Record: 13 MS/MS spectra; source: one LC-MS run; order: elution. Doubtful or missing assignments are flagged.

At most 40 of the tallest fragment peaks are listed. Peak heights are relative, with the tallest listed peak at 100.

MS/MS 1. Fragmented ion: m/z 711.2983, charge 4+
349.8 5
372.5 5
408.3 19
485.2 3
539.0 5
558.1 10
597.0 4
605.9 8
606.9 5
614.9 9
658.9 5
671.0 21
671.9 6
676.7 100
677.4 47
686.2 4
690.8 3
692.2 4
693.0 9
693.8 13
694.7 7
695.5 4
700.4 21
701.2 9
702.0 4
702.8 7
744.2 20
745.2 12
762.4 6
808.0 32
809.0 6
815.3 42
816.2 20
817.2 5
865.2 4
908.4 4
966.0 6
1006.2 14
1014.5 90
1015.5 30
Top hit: [Carbamidomethyl]-KDDAAWAPDSNPQDNHSEESDDVSR
Est. probability: 35%
Other candidates: another sequence or form (65%)
Fragment annotation: y18+++ (676.7) | y18++ (1014.5) | b7+ (815.3) | y14++ (808.0) | y19+++ (700.4) | b6+ (744.2) | b7+ isotope (816.2) | b7++ (408.3) | y9-NH3+ (1006.2) | b6+ isotope (745.2) | b5+ (558.1) | b11++ (614.9) | y16+++ or b11-H2O++ (605.9) | y17++ (966.0) | y16++ (908.4)

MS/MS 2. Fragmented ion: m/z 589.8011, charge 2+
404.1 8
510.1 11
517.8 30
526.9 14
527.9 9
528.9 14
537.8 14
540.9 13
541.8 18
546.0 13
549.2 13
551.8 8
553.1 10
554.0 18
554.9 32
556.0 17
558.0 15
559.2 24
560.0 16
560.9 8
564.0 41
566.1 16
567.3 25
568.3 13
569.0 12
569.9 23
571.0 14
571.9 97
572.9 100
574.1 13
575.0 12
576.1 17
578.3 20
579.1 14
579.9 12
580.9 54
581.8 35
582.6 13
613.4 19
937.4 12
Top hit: [Carbamidomethyl]-SPGPAVYFQR
Est. probability: 30%
Other candidates: another sequence or form (70%)
Fragment annotation: precursor-H2O++ (580.9) | y9++ (517.8) | y4+ (613.4) | y8+ (937.4)

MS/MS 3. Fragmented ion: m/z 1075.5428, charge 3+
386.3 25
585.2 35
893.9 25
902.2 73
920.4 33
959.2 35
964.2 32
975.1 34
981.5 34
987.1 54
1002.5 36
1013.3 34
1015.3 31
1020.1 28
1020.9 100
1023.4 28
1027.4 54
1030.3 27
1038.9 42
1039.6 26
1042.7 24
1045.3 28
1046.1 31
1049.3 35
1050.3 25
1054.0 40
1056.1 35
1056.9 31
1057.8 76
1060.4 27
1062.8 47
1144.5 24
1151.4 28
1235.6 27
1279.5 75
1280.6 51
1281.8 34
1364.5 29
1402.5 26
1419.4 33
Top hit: ETKETTTEDLTGLSGPSPVPSNPVSIAGAPNR isolated at M+2
Est. probability: 90%
Fragment annotation: b20++ (1020.9) | y13+ (1279.5) | y13+ isotope (1280.6) | y20++ (959.2) | y6+ (585.2) | y10+ (981.5) | b8+ (920.4) | b29++ or b13+ (1419.4) | b13-NH3+ (1402.5) | y3+ (386.3) | y19-NH3++ or y19-H2O++ (893.9)

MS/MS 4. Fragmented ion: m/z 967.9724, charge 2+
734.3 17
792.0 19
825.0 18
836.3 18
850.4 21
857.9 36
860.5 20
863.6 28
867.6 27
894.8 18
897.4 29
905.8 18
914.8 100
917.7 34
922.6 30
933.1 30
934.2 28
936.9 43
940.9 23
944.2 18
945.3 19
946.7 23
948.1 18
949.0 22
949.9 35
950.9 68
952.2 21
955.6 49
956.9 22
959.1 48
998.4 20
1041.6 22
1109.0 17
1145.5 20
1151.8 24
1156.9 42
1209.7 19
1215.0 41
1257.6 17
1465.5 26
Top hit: no peptide assigned

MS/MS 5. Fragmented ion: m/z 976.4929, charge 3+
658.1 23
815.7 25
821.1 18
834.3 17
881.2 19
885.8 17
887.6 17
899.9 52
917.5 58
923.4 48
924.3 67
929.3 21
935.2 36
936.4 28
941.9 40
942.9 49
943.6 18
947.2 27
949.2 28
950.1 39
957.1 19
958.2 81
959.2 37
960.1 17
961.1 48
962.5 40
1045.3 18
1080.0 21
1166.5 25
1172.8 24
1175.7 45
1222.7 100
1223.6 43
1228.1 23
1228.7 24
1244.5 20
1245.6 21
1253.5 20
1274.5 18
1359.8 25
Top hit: EGTDQSQGKPQLVSNINAC[Carbamidomethyl]QLVVDAVR isolated at M+1
Est. probability: 30%
Other candidates: another sequence or form (70%)
Fragment annotation: b22-H2O++ (1175.7) | y17++ (950.1) | y11+ (1244.5) | y16++ (885.8)

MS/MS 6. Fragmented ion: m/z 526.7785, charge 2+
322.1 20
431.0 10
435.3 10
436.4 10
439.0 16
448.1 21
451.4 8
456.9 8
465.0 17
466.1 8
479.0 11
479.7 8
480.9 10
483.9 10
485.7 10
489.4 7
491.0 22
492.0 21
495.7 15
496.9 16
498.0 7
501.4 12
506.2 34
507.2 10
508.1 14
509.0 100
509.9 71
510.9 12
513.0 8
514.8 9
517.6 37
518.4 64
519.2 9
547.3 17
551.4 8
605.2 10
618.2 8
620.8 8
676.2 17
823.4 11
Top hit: [Carbamidomethyl]-GDFAVALFR
Est. probability: 70%
Other candidates: another sequence or form (30%)
Fragment annotation: precursor-H2O++ (517.6) | y4+ (506.2) | b4+ (448.1) | y2+ (322.1) | y6+ (676.2) | b5+ (547.3) | y7+ (823.4) | y3+ (435.3) | y5+ (605.2) | y4+ isotope (507.2) | b6+ (618.2) | y4-NH3+ (489.4)

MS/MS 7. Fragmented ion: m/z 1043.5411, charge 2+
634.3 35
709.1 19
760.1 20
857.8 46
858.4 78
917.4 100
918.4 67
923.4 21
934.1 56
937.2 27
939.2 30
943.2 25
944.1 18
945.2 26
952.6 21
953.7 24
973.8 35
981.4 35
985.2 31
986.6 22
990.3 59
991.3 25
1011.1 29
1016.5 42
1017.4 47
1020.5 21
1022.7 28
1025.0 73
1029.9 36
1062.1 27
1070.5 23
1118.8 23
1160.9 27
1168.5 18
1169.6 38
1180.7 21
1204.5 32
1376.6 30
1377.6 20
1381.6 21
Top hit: EAGLPAGIVNFVPADGPTFGR isolated at M+1
Est. probability: 40%
Other candidates: EAGLPAGIVN[Deamidated]FVPADGPTFGR (25%); another sequence or form (35%)
Fragment annotation (first sequence): y9+ (917.4) | y9+ isotope (918.4) | y17++ (857.8) | y10+ (1016.5) | y6+ (634.3) | y13+ (1376.6) | y19++ (943.2) | y13+ isotope (1377.6) | b8+ (709.1) | b12+ (1168.5)

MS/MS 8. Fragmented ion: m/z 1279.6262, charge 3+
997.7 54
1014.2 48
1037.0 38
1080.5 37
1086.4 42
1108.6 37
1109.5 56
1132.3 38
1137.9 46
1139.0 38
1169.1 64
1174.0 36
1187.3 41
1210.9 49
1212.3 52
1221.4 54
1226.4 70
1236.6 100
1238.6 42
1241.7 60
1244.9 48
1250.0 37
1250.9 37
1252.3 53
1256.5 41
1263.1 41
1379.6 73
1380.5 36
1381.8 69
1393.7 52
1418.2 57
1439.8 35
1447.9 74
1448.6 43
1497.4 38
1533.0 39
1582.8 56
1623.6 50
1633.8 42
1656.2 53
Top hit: GWLC[Carbamidomethyl]GGVIVHPLYVLTSAAC[Carbamidomethyl]VEDADHFYIVSGTTK isolated at M+1
Est. probability: 60%
Other candidates: another sequence or form (40%)
Fragment annotation: y26++ (1447.9) | y25++ (1379.6) | y14+ (1582.8) | y20++ (1086.4) | y27++ (1497.4) | b23++ (1250.0)

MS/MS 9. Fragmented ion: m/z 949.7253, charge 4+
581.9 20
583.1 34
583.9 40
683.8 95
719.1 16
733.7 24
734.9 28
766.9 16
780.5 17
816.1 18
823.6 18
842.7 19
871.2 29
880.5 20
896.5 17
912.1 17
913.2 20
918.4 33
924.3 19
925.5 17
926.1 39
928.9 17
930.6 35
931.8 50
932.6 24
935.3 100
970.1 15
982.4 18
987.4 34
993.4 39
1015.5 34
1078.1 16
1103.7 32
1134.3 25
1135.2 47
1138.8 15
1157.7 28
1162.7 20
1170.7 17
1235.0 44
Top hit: VPIENLDFHHYLPIFFDGLAEGNYPFNFIVEK isolated at M+1
Est. probability: 55%
Other candidates: VPIEN[Deamidated]LDFHHYLPIFFDGLAEGNYPFNFIVEK (15%); VPIENLDFHHYLPIFFDGLAEGN[Deamidated]YPFNFIVEK (5%); another sequence or form (25%)
Fragment annotation (first sequence): b11++ (683.8) | b21++ (1235.0) | y8+ (993.4) | b15++ (918.4) | y29+++ (1162.7) | b22+++ (842.7) | b21+++ (823.6) | y7+ (896.5) | b18++ (1078.1)

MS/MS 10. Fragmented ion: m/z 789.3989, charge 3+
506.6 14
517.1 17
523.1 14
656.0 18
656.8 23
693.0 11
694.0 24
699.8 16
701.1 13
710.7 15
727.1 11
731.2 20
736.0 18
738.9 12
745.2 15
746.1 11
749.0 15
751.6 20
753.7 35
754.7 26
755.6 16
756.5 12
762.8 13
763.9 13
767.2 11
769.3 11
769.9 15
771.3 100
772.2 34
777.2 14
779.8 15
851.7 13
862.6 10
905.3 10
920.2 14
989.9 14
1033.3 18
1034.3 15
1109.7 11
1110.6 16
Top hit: NIQGLMSLFQTVQEMQEQLK isolated at M+1
Est. probability: 50%
Other candidates: N[Deamidated]IQGLMSLFQTVQEMQEQLK (15%); another sequence or form (35%)
Fragment annotation (first sequence): b13++ (731.2) | y8+ (1033.3) | y8+ isotope (1034.3) | y7+ (905.3)

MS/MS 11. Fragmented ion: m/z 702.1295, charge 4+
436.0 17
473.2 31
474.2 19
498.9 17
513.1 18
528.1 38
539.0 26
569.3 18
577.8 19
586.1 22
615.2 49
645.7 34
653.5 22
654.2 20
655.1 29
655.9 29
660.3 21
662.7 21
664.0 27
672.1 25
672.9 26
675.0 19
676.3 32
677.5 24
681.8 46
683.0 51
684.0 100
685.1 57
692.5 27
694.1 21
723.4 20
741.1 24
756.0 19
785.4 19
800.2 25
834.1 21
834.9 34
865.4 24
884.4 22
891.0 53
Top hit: LPPLTAASC[Carbamidomethyl]IITSGSFILDFNIQGIR isolated at M+1
Est. probability: 55%
Other candidates: another sequence or form (45%)
Fragment annotation: y16++ (891.0) | y15++ (834.9) | y4+ (473.2) | b7+ (664.0) | b17++ (865.4) | y5+ (586.1)

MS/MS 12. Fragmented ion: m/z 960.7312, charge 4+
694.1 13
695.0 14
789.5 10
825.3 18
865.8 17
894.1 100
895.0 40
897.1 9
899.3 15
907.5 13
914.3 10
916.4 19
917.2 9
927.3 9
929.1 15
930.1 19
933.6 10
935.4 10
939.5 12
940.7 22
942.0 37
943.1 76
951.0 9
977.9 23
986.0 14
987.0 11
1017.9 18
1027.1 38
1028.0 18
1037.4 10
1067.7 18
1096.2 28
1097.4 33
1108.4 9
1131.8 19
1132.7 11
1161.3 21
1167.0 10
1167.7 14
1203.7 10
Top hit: DQC[Carbamidomethyl]TKGEQLVVTFAAGYIAGVFC[Carbamidomethyl]AIVSHPADTVVSK isolated at M+1
Est. probability: 80%
Other candidates: DQC[Carbamidomethyl]TKGEQ[Deamidated]LVVTFAAGYIAGVFC[Carbamidomethyl]AIVSHPADTVVSK (5%); DQ[Deamidated]C[Carbamidomethyl]TKGEQLVVTFAAGYIAGVFC[Carbamidomethyl]AIVSHPADTVVSK (5%)
Fragment annotation (first sequence): y17++ or y26+++ (894.1) | b19++ (1027.1) | y21++ or b21-H2O++ (1096.2) | y22++ (1131.8) | y20++ (1067.7) | y19++ (986.0) | b14++ (789.5)

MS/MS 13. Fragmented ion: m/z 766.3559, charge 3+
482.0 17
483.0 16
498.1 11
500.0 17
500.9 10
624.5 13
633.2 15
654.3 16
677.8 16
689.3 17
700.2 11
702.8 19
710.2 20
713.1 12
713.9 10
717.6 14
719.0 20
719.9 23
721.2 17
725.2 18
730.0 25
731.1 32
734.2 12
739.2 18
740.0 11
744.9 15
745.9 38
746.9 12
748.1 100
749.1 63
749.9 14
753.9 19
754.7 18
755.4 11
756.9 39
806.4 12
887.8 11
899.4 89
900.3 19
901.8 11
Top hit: C[Carbamidomethyl]NYFATAISYWLSTIEDNK isolated at M+1
Est. probability: 60%
Other candidates: another sequence or form (40%)
Fragment annotation: b12++ (745.9) | b11++ (689.3) | y7+ (806.4)

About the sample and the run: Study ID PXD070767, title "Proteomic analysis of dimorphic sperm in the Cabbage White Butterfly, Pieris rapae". The sample is from Pieris rapae rapae. Sample details: health: wild-caught adult male. Protease used: trypsin. The instrument was Orbitrap Fusion Lumos, and the fragmentation method was CID. Fragment tolerance: 0.5 m/z.